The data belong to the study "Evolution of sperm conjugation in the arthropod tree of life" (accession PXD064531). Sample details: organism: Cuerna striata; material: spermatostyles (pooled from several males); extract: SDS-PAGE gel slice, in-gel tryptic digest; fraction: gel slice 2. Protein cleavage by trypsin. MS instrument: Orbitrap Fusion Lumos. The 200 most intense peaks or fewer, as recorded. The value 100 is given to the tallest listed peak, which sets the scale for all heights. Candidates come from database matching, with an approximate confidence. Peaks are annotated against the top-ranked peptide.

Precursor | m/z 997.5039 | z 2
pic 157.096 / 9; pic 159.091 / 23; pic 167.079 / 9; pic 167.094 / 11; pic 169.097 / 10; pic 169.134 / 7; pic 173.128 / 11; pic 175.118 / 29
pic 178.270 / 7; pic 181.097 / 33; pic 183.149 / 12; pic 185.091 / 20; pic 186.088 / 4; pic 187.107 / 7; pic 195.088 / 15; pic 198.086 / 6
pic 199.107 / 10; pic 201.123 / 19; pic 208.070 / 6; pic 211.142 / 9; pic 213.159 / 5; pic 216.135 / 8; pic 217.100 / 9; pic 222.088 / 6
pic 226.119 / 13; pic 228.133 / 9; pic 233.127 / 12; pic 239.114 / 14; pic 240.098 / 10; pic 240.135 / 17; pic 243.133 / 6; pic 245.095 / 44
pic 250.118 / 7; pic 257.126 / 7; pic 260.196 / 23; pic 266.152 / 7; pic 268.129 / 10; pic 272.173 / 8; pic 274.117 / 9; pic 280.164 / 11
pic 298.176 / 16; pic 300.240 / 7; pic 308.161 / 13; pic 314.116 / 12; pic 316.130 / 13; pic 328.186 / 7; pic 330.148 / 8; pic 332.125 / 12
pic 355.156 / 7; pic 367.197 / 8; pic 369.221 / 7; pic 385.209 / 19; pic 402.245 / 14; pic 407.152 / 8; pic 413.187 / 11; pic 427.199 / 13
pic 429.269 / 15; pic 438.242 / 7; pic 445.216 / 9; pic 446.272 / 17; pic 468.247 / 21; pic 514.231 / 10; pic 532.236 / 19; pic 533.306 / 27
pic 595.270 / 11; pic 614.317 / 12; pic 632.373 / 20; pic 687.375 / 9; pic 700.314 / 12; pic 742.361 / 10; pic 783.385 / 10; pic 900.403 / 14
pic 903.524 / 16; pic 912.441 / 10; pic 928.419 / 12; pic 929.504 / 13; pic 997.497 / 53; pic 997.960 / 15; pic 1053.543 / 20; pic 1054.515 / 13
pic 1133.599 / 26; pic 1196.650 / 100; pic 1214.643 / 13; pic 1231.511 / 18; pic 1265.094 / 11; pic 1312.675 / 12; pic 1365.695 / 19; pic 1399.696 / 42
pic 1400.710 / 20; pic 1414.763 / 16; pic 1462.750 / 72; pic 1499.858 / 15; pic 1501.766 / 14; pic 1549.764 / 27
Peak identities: 159.09 [imm(W)], 181.10 [b2-CH4SO], 217.10 [a2], 245.10 [b2], 260.20 [y2], 268.13 [b3-CH4SO], 280.16 [internal-PSL-H2O], 298.18 [internal-PSL], 314.12 [b3-H2O], 330.15 [internal-PTM], 332.13 [b3], 427.20 [b4-H2O], 446.27 [y3], 514.23 [b5-H2O], 532.24 [b5], 533.31 [y4], 632.37 [y5], 903.52 [y8], 997.50 [precursor++], 1133.60 [y10], 1231.51 [b12-H2O], 1365.70 [y12], 1462.75 [y13], 1549.76 [y14]
Call: M[+15.9949]PSLSPTMTEGTIVSWLK
Assignment confidence: 0.99
PTMs: oxidation on M1
Chemical formula: C88H144N20O28S2
Calculated monoisotopic mass: 1992.9900 Da
Bonds covered: 11 of 17
Residues whose order the peaks leave open: M1-P2, T7-M8, T9-E10, G11-I13, L17-K18